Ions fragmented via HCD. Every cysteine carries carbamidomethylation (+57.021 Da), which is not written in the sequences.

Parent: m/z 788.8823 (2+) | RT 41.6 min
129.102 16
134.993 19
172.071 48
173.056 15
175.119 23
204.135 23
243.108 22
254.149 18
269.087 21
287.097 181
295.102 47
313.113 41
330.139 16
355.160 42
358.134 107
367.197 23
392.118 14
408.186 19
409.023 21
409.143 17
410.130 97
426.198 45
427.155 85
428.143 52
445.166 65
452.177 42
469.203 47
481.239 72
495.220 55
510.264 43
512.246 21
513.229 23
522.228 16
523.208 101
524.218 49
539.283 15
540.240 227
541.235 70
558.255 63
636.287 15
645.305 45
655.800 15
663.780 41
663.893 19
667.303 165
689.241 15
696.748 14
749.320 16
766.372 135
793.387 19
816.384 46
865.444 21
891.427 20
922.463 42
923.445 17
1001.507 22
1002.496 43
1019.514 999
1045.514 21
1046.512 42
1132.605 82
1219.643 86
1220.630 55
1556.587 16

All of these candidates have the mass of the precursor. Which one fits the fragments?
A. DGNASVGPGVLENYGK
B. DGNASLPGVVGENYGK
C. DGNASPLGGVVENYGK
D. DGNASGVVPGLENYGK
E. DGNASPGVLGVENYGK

B, which is DGNASLPGVVGENYGK. Matching the b and y ions to the spectrum gives 9 for A, 16 for B, 11 for C, 9 for D and 10 for E.

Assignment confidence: confident, 99%
Peak assignments: 129.102 (y1-H2O), 172.071 (internal GN), 173.056 (b2), 204.135 (y2), 243.108 (internal GNA), 254.149 (internal PGV), 269.087 (b3-H2O), 287.097 (b3), 330.139 (a4), 358.134 (b4), 367.197 (y3), 427.155 (b5-H2O), 428.143 (b5-NH3), 445.166 (b5), 481.239 (y4), 510.264 (y10^2), 539.283 (internal PGVVGE), 540.240 (b6-H2O), 558.255 (b6), 667.303 (y6), 766.372 (y7), 793.387 (b9-H2O), 865.444 (y8), 922.463 (y9), 1001.507 (y10-H2O), 1002.496 (y10-NH3), 1019.514 (y10), 1132.605 (y11), 1219.643 (y12)